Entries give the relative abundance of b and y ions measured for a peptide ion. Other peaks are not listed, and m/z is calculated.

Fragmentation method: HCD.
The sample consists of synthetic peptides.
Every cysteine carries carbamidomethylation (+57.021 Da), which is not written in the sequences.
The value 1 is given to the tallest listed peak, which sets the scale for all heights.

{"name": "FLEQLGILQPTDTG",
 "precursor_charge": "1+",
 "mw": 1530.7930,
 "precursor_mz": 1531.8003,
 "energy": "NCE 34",
 "x": [914.53,801.45,688.37,631.34,618.27,518.26,490.21,390.20,261.16],
 "i": [0.16,0.44,0.55,0.28,0.09,0.37,1.00,0.36,0.53],
 "ann": ["b8+","b7+","b6+","b5+","y6+","b4+","y5+","b3+","b2+"]}

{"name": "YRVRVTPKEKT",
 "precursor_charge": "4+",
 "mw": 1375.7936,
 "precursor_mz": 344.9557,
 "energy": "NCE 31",
 "x": [629.37,565.33,500.81,436.76,419.92,388.23,377.22,337.71,320.17,288.17,259.16,248.16,120.07],
 "i": [0.08,0.25,0.60,0.09,0.15,1.00,0.18,0.17,0.12,0.72,0.05,0.18,0.25],
 "ann": ["b10++","b9++","b8++","b7++","b10+++","b6++","b9+++","b5++","b2+","b4++","b6+++","y2+","y1+"]}

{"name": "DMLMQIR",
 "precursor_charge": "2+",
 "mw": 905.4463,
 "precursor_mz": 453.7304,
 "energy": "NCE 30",
 "x": [660.39,547.30,416.26,360.16,330.70,288.20,274.15,247.07,175.12],
 "i": [1.00,0.81,0.30,0.08,0.02,0.08,0.01,0.40,0.11],
 "ann": ["y5+","y4+","y3+","b3+","y5++","y2+","y4++","b2+","y1+"]}

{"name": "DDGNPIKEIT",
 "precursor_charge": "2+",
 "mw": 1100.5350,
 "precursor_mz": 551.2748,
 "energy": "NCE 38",
 "x": [982.48,871.49,869.40,740.36,700.42,612.26,603.37,499.18,490.29,402.13,362.19,350.72,288.08,233.15,231.06,120.07],
 "i": [0.06,0.02,0.69,0.07,0.33,0.20,0.06,0.16,0.37,0.32,0.01,0.20,0.34,0.11,1.00,0.90],
 "ann": ["b9+","y8+","b8+","b7+","y6+","b6+","y5+","b5+","y4+","b4+","y3+","y6++","b3+","y2+","b2+","y1+"]}

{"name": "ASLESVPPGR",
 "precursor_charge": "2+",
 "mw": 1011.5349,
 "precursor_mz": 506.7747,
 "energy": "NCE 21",
 "x": [854.47,741.39,684.36,612.35,587.30,525.31,488.24,471.26,427.74,426.25,401.20,371.20,329.19,272.16,232.14,175.12,159.08],
 "i": [0.02,0.16,0.01,0.29,0.14,0.11,0.04,0.02,0.08,1.00,0.11,0.01,0.03,0.02,0.01,0.01,0.01],
 "ann": ["y8+","y7+","b7+","y6+","b6+","y5+","b5+","y9++","y8++","y4+","b4+","y7++","y3+","b3+","y2+","y1+","b2+"]}

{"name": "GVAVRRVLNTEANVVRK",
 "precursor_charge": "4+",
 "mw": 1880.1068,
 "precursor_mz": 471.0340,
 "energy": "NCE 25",
 "x": [740.42,690.89,686.43,633.87,615.39,598.35,579.01,575.68,572.33,533.83,515.79,501.35,493.95,483.30,460.93,458.76,426.28,422.91,408.24,402.28,399.24,356.22,343.72,322.54,320.21,308.20,303.21,251.18,228.13,201.64,157.10,147.11],
 "i": [0.04,0.64,0.10,0.52,0.22,1.00,0.08,0.02,0.01,0.54,0.01,0.34,0.01,0.18,0.02,0.01,0.01,0.02,0.01,0.73,0.06,0.01,0.23,0.01,0.02,0.16,0.10,0.16,0.01,0.04,0.04,0.06],
 "ann": ["b14++","b13++","y6+","b12++","y5+","b11++","b16+++","y15+++","y10++","b10++","y9++","y4+","b14+++","b5+","b13+++","y8++","b8++","b12+++","y7++","y3+","b11+++","b10+++","y6++","b9+++","b6++","y5++","y2+","y4++","b3+","y3++","b2+","y1+"]}

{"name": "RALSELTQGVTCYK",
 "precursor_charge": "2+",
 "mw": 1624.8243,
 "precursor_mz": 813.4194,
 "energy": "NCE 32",
 "x": [1479.73,1316.66,1156.63,1069.53,1055.58,956.52,899.49,855.40,771.44,727.34,670.39,578.82,571.25,557.30,528.30,478.76,470.21,450.25,428.26,386.22,341.23,310.18,147.11],
 "i": [0.33,0.48,0.61,0.13,0.76,1.00,0.60,0.13,0.38,0.29,0.34,0.29,0.85,0.32,0.16,0.60,0.80,0.04,0.05,0.12,0.05,0.94,0.50],
 "ann": ["b13+","b12+","b11+","y9+","b10+","b9+","b8+","y7+","b7+","y6+","b6+","b11++","y4+","b5+","b10++","b9++","y3+","b8++","b4+","b7++","b3+","y2+","y1+"]}

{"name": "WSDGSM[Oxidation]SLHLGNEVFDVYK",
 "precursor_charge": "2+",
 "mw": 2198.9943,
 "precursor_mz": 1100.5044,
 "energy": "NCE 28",
 "x": [1791.76,1676.74,1529.67,1520.77,1433.74,1430.60,1320.66,1301.56,1187.52,1183.60,1130.49,1070.52,1027.45,1017.41,1007.46,963.95,945.92,906.44,899.45,896.39,880.35,877.92,834.41,770.41,765.34,671.34,524.27,409.24,310.18,147.11],
 "i": [0.22,0.07,0.16,0.22,0.09,0.18,0.72,0.07,0.07,0.56,0.38,0.86,0.09,0.50,0.26,0.55,0.23,1.00,0.06,0.60,0.07,0.07,0.09,0.16,0.06,0.37,0.35,0.57,0.84,0.18],
 "ann": ["b16+","b15+","b14+","y13+","y12+","b13+","y11+","b12+","b11+","y10+","b10+","y9+","b18++","b9+","y18++","y17++","b17++","y16++","y7+","b16++","b8+","y15++","y14++","y6+","b14++","y5+","y4+","y3+","y2+","y1+"]}